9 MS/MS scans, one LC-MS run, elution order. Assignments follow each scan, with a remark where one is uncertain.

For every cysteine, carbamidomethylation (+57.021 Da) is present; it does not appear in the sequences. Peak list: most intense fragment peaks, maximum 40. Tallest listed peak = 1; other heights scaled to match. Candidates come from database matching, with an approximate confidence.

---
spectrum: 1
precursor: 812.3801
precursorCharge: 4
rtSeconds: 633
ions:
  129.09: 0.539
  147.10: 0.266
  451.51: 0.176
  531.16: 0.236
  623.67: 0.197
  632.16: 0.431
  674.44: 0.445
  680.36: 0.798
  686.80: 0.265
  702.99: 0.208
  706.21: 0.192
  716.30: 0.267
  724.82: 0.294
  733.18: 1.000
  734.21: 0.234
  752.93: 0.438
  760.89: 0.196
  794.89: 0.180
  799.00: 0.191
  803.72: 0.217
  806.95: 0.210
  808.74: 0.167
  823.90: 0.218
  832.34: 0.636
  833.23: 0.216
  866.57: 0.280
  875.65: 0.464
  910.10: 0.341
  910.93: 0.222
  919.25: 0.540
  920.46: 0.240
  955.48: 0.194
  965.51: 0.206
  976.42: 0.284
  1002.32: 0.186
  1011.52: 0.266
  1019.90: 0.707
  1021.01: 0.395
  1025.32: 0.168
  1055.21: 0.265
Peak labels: [(147.10, "y1+ +K"), (632.16, "y5+"), (733.18, "y6+ +T"), (832.34, "y7+ +V"), (623.67, "b12++"), (674.44, "b13++ +T"), (724.82, "b14++ +T"), (875.65, "b17++ +TNS"), (976.42, "b19++ +SN"), (1019.90, "b20++ +S"), (680.36, "b20+++"), (129.09, "y1-H2O+"), (716.30, "y6-NH3+"), (1002.32, "y9-H2O+"), (531.16, "y4+ or b5+"), (919.25, "y8+ or b18++"), (734.21, "y6+ 13C"), (833.23, "y7+ 13C")]
Best match: KVSN(deam)TASTTSHMTTTNSSNSSTTSVTTQQQK
Estimated confidence: 65%

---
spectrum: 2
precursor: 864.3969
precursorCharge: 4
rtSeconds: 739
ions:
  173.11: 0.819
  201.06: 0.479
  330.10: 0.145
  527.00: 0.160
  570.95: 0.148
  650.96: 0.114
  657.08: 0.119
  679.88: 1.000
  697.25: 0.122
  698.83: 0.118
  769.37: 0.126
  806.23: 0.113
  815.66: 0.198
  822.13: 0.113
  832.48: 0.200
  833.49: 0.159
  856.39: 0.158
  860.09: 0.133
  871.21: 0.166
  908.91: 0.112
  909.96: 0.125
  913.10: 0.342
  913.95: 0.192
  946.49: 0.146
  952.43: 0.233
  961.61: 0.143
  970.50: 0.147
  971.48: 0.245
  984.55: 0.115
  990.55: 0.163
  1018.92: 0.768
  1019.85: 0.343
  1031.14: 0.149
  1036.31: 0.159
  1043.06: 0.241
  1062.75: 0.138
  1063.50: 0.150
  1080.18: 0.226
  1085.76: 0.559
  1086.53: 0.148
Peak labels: [(769.37, "y6+"), (913.10, "y17++"), (970.50, "y18++ +N(deam)"), (679.88, "y19+++ +P"), (1062.75, "y20++ +S"), (871.21, "y24+++"), (952.43, "y26+++ +EN"), (1085.76, "y30+++"), (201.06, "b2+ +TV"), (330.10, "b3+ +E"), (961.61, "y18-H2O++"), (173.11, "a2+"), (1018.92, "y19++ or y28+++"), (860.09, "parent-H2O++++")]
Best match: TVEASIENEKETSPN(deam)GSGSTSSLNQHNQSQHR
Estimated confidence: 75%
Next best: TVEASIENEKETSPNGSGSTSSLN(deam)QHNQSQHR 5%
Same sequence; the site is what is uncertain.

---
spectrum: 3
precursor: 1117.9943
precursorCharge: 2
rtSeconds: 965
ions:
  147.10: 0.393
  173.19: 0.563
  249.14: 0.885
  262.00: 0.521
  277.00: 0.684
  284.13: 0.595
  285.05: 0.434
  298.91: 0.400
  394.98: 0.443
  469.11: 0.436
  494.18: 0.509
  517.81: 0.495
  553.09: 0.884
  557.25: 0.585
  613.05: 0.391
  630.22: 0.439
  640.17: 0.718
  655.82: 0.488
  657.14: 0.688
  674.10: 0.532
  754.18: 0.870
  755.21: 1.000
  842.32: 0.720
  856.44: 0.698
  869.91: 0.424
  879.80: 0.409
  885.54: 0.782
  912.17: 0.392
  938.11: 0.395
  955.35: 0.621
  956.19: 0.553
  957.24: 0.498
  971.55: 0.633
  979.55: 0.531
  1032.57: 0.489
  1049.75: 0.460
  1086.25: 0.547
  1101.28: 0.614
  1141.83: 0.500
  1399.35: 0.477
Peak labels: [(147.10, "y1+ +K"), (262.00, "y2+ +D"), (553.09, "y5+ +GSF"), (640.17, "y6+ +S"), (754.18, "y7+ +N"), (955.35, "y9+ +SN"), (277.00, "b2+ +YL"), (674.10, "b6-H2O+"), (249.14, "a2+")]
Best match: YLNN(deam)SVANSSTQSNNSGSFDK
Estimated confidence: 25%
Next best: YLN(deam)NSVANSSTQSNNSGSFDK 20%; YLNNSVAN(deam)SSTQSNNSGSFDK 10%; YLNNSVANSSTQSN(deam)NSGSFDK 10%
Same sequence; the site is what is uncertain.

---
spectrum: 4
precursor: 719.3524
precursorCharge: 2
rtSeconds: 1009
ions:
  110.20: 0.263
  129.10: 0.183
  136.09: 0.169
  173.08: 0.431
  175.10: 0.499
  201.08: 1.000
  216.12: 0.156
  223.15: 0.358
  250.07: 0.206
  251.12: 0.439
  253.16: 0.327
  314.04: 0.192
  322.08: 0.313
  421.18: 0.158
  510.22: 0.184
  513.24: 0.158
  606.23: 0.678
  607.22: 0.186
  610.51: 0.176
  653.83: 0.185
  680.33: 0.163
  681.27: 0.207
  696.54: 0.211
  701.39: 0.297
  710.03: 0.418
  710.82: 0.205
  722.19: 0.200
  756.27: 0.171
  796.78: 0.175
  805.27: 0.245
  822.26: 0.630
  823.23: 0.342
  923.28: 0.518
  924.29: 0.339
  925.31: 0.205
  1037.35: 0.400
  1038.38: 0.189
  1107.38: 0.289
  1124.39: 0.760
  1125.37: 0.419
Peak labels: [(175.10, "y1+ +R"), (322.08, "y2+ +F"), (421.18, "y3+ +V"), (606.23, "y5+ +GQ"), (822.26, "y7+ +TN(deam)"), (923.28, "y8+ +T"), (1037.35, "y9+ +N"), (1124.39, "y10+ +S"), (201.08, "b2+ +AE"), (314.04, "b3+ +I"), (805.27, "y7-NH3+"), (510.22, "y9-H2O++"), (1107.38, "y10-NH3+"), (173.08, "a2+"), (710.03, "parent-H2O++"), (607.22, "y5+ 13C"), (823.23, "y7+ 13C"), (924.29, "y8+ 13C"), (1038.38, "y9+ 13C"), (1125.37, "y10+ 13C")]
Best match: AEISNTTN(deam)GQVFR
Estimated confidence: 85%

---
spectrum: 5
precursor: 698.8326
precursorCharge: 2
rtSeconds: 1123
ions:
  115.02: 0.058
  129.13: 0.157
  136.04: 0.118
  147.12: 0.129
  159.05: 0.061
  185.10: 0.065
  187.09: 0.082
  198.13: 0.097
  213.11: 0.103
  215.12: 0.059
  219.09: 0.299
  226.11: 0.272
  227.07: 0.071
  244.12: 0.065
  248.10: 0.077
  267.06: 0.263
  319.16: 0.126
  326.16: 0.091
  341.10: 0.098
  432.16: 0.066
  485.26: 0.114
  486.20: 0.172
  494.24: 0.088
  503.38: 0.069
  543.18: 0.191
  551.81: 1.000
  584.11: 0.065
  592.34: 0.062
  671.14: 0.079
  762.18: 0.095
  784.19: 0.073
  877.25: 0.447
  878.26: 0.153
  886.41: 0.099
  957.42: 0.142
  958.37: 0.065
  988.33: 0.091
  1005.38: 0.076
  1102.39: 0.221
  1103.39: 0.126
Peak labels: [(147.12, "y1+ +K"), (248.10, "y2+ +T"), (319.16, "y3+ +A"), (432.16, "y4+ +I"), (762.18, "y7+ +ACV"), (877.25, "y8+ +N(deam)"), (1005.38, "y9+ +Q"), (503.38, "y9++"), (1102.39, "y10+ +P"), (551.81, "y10++"), (988.33, "y9-NH3+"), (494.24, "y9-H2O++"), (267.06, "a2+"), (878.26, "y8+ 13C"), (1103.39, "y10+ 13C")]
Best match: YMPQN(deam)ACVIATK
Estimated confidence: 95%

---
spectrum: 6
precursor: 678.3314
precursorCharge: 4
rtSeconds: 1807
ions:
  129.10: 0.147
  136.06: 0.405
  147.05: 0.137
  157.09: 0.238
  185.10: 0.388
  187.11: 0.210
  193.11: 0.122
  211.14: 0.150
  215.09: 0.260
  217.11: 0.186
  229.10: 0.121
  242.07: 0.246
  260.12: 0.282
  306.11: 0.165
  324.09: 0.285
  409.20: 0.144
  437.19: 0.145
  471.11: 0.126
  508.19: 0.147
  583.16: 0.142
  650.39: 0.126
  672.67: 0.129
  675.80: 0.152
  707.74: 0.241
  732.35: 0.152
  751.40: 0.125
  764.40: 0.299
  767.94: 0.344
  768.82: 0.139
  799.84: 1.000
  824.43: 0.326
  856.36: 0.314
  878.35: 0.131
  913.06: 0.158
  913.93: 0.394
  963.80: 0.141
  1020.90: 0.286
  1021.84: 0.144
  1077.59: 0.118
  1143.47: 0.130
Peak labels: [(147.05, "y1+ +K"), (260.12, "y2+ +L"), (583.16, "y5+ +HAD"), (767.94, "y13++"), (913.93, "y15++ +YQ"), (963.80, "y16++ +V"), (1020.90, "y17++ +D"), (1077.59, "y18++ +L"), (1143.47, "y19++ +M"), (185.10, "b2+ +LA"), (129.10, "y1-H2O+"), (157.09, "a2+"), (136.06, "imm Y")]
Best match: LAIQMLDVYQYMHSN(deam)GYVHADLK
Estimated confidence: 55%
Next best: LAIQMLDVYQ(deam)YMHSNGYVHADLK 10%
Same sequence; the site is what is uncertain.

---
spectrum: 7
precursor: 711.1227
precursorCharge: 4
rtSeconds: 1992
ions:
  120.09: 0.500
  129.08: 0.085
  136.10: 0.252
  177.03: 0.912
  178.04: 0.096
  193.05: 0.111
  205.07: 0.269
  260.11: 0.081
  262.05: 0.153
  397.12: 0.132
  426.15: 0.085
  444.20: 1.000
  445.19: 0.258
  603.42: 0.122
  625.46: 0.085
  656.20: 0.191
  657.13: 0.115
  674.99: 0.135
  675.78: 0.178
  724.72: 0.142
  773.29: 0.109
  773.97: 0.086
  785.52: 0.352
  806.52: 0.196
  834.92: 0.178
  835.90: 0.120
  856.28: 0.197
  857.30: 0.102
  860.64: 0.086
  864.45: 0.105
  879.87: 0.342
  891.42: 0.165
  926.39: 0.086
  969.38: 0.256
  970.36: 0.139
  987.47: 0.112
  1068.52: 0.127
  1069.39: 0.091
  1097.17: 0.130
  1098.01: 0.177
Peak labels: [(260.11, "y2+ +IK"), (444.20, "y4+ +PS"), (656.20, "y6+ +PD"), (856.28, "y8+ +SL"), (969.38, "y9+ +L"), (1068.52, "y10+ +V"), (603.42, "y11++ +H"), (773.97, "y14++ +DLI"), (806.52, "y21+++"), (879.87, "y23+++ +GY"), (205.07, "b2+ +GF"), (262.05, "b3+ +G"), (129.08, "y1-H2O+"), (426.15, "y4-H2O+"), (177.03, "a2+"), (397.12, "a4+"), (120.09, "imm F"), (136.10, "imm Y"), (445.19, "y4+ 13C"), (857.30, "y8+ 13C"), (970.36, "y9+ 13C"), (1069.39, "y10+ 13C")]
Best match: GFGYVELEN(deam)REDLIHVLSLPDPSIK
Estimated confidence: 50%
Next best: GFGYVELENR(cit)EDLIHVLSLPDPSIK 30%
Same sequence; the site is what is uncertain.

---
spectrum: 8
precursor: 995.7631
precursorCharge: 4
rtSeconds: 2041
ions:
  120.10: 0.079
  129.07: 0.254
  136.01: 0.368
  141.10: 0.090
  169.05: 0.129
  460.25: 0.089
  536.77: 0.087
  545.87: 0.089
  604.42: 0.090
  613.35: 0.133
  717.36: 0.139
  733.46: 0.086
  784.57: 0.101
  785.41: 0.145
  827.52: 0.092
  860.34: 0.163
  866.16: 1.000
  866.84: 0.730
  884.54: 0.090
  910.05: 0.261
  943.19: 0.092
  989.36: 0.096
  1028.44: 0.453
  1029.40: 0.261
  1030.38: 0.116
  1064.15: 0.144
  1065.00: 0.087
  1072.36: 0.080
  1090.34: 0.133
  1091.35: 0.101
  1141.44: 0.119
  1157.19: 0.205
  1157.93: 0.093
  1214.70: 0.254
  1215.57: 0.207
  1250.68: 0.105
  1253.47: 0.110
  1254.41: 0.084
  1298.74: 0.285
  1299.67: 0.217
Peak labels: [(460.25, "y4+"), (717.36, "y7+ +ASV"), (1028.44, "y10+ +PVD"), (733.46, "y14++"), (827.52, "y16++ +ST"), (1064.15, "y20++"), (1157.19, "y22++ +GE"), (1214.70, "y23++ +N(deam)"), (1298.74, "y25++ +PA"), (866.16, "y25+++"), (910.05, "y26+++ +M"), (860.34, "b7+"), (989.36, "b8+ +E"), (1090.34, "b9+ +T"), (545.87, "b9++"), (1253.47, "b10+ +Y"), (129.07, "y1-H2O+"), (1072.36, "b9-H2O+"), (1141.44, "y11+ or b31+++"), (120.10, "imm F"), (136.01, "imm Y"), (1029.40, "y10+ 13C"), (1091.35, "b9+ 13C"), (1254.41, "b10+ 13C")]
Best match: IKDEFNLETYMPAN(deam)GETCVISTPVKIPVDASVSLLK
Estimated confidence: 85%

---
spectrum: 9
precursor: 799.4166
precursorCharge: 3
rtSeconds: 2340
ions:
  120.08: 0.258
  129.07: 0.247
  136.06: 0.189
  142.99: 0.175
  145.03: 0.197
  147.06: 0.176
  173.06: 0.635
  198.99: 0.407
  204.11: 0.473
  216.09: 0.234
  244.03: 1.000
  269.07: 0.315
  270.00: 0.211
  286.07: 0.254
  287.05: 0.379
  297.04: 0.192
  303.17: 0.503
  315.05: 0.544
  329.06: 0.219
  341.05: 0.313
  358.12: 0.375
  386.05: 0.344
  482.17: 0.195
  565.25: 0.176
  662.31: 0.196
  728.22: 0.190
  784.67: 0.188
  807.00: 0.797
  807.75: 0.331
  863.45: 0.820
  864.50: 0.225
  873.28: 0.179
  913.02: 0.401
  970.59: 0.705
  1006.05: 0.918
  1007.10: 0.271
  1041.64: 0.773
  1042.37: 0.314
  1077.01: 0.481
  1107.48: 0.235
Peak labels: [(147.06, "y1+ +K"), (204.11, "y2+ +G"), (303.17, "y3+ +V"), (565.25, "y5+ +YV"), (1107.48, "y10+"), (728.22, "y13++ +FAE"), (807.00, "y15++ +SA"), (863.45, "y16++ +L"), (913.02, "y17++ +V"), (970.59, "y18++ +D"), (1006.05, "y19++ +A"), (1041.64, "y20++ +A"), (1077.01, "y21++ +A"), (173.06, "b2+ +N(deam)G"), (244.03, "b3+ +A"), (315.05, "b4+ +A"), (386.05, "b5+ +A"), (129.07, "y1-H2O+"), (286.07, "y3-NH3+"), (297.04, "b4-H2O+"), (145.03, "a2+"), (216.09, "a3+"), (120.08, "imm F"), (136.06, "imm Y")]
Best match: N(deam)GAAAADVLSAFAEATKLEYVVGK
Estimated confidence: 98%

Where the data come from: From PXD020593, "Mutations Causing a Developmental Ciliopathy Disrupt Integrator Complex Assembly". Species in the dataset: Drosophila melanogaster and Homo sapiens. The study identifies INTS13 germline variants in families with an oral-facial-digital ciliopathy and tests how they affect Integrator complex assembly. These runs are affinity pull-downs from nuclear extracts of S2 cells expressing tagged wild-type INTS13, the two patient-derived INTS13 variants, or INTS15, compared with control pull-downs, to identify co-purifying Integrator subunits. The sample: strain: S2. The peptides result from digestion with trypsin. Instrument = Orbitrap Fusion. MS2 resolution: low (0.5 m/z tolerance).